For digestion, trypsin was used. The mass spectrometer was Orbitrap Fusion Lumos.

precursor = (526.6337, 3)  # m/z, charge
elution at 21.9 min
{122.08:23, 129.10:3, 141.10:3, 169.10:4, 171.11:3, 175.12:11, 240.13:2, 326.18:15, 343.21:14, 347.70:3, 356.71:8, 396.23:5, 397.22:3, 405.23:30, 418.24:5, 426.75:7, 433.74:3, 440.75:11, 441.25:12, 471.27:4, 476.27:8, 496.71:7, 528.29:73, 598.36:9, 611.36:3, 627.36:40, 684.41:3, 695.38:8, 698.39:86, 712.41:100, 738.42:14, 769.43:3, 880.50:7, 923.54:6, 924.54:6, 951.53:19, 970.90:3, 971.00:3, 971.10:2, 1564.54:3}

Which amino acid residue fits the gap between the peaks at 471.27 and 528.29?
The two peaks differ by 57.02; this matches glycine (G), residue mass 57.02.

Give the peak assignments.
175.12 [y1] | 343.21 [y3] | 471.27 [y4] | 528.29 [y5] | 627.36 [y6] | 698.39 [y7] | 769.43 [y8] | 433.74 [y9^2+] | 598.36 [b6] | 712.41 [b7] | 356.71 [b7^2+] | 405.23 [b8^2+] | 880.50 [b9] | 440.75 [b9^2+] | 951.53 [b10] | 476.27 [b10^2+] | 326.18 [y3-NH3] | 695.38 [b7-NH3] | 347.70 [b7-H2O^2+] | 396.23 [b8-H2O^2+] | 684.41 [a7] | 923.54 [a10] | 141.10 [internal-PA-CO] | 169.10 [internal-PA] | 171.11 [internal-GI] | 240.13 [internal-PAA] | 441.25 [internal-RGLN] | 924.54 [a10 isotope]

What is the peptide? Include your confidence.
* TGIRGLNPAAVGQPAR (confidence 99%)

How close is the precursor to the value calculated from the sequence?
Theoretical m/z = 526.6339, thus error = -0.3 ppm.

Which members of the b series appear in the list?
b6, b7, b8, b9 and b10.